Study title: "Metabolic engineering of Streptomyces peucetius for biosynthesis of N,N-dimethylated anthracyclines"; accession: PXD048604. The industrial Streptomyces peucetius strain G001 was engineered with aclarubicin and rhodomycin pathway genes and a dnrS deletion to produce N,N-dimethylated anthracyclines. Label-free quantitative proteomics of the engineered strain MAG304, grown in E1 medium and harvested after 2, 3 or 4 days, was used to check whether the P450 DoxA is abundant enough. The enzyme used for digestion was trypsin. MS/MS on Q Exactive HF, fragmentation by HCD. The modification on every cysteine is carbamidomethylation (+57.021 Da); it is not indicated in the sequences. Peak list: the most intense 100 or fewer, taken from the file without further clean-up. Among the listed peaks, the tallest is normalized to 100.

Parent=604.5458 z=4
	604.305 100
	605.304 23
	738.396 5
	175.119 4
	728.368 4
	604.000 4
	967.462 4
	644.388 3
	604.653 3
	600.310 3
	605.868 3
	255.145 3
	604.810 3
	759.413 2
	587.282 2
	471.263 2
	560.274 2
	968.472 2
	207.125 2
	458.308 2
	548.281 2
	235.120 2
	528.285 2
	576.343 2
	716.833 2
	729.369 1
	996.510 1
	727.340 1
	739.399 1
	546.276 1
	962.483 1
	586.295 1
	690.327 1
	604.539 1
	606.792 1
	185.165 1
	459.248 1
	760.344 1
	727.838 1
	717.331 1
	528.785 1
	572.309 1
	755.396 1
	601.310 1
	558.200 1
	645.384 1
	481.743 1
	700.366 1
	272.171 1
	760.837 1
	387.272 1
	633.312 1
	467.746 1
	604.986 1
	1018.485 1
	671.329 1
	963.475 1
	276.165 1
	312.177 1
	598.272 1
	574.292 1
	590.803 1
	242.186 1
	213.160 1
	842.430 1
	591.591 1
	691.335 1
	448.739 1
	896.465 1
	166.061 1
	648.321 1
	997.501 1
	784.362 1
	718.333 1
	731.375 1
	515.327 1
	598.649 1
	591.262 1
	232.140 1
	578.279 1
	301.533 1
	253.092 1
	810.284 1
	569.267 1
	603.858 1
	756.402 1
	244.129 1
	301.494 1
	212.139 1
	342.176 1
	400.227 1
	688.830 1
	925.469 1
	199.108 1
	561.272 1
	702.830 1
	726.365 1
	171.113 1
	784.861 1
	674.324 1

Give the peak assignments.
{"175.119": "y1", "244.129": "GVS internal", "387.272": "y3", "400.227": "b4", "448.739": "y7 2+", "458.308": "y4", "471.263": "b5", "481.743": "b9 2+", "558.200": "PTDED internal", "591.262": "b16 3+", "591.591": "b16 3+ isotope", "600.310": "b6", "601.310": "b6 isotope", "604.539": "p 4+", "644.388": "y5", "702.830": "b13 2+", "727.340": "y12 2+", "727.838": "y12 2+ isotope", "728.368": "b7", "729.369": "b7 isotope", "759.413": "y6", "760.344": "b14 2+", "896.465": "y7", "962.483": "b9"}

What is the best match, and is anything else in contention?
RGVSAEQPHPTDEDHDWALVR
Estimated confidence: very strong, 99%

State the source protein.
Probable allantoicase (alc, A0ABY6IEF8), residues 93 to 113.

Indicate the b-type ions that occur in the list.
b4, b5, b6, b7, b9, b13, b14 and b16.

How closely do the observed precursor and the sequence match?
The theoretical m/z is 604.5414, which gives an error of +7.3 ppm.

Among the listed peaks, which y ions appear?
y1, y3, y4, y5, y6, y7 and y12.